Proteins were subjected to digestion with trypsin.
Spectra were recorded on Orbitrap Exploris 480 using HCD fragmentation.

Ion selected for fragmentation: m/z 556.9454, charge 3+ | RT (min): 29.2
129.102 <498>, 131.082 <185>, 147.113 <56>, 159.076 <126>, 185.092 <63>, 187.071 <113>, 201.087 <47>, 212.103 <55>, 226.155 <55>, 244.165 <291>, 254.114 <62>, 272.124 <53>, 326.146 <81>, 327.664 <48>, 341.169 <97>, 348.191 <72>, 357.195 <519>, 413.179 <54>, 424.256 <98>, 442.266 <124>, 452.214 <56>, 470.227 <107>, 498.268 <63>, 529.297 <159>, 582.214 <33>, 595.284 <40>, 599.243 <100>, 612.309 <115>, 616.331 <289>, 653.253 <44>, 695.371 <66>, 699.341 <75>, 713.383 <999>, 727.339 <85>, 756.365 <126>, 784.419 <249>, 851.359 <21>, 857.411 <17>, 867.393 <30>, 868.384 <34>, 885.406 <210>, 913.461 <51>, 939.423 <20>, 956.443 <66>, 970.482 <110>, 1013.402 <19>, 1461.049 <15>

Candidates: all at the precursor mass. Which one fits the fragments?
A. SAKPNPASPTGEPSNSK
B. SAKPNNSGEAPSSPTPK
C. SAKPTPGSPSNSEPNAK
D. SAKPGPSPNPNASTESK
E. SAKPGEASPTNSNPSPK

The answer is B. Matched fragment ions of the b and y series: 4 for A, 17 for B, 2 for C, 2 for D and 3 for E.

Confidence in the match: 99%
Fragment annotation: 129.102 (y1-H2O+), 131.082 (a2+), 147.113 (y1+), 159.076 (b2+), 185.092 (int. PS), 187.071 (int. GE), 201.087 (int. EA), 212.103 (int. PN), 226.155 (y2-H2O+), 244.165 (y2+), 254.114 (int. PSS-H2O), 272.124 (int. PSS), 326.146 (int. PNN), 341.169 (b7-H2O++), 348.191 (y7-H2O++), 357.195 (y7++), 413.179 (int. PNNS), 424.256 (y4-H2O+), 442.266 (y4+), 470.227 (int. PSSPT), 498.268 (b5+), 529.297 (y5+), 595.284 (b6-NH3+), 599.243 (int. PNNSGE), 612.309 (b6+), 616.331 (y6+), 695.371 (y7-H2O+), 699.341 (b7+), 713.383 (y7+), 756.365 (b8+), 784.419 (y8+), 857.411 (a9+), 867.393 (b9-H2O+), 868.384 (b9-NH3+), 885.406 (b9+), 913.461 (y9+), 939.423 (b10-NH3+), 956.443 (b10+), 970.482 (y10+)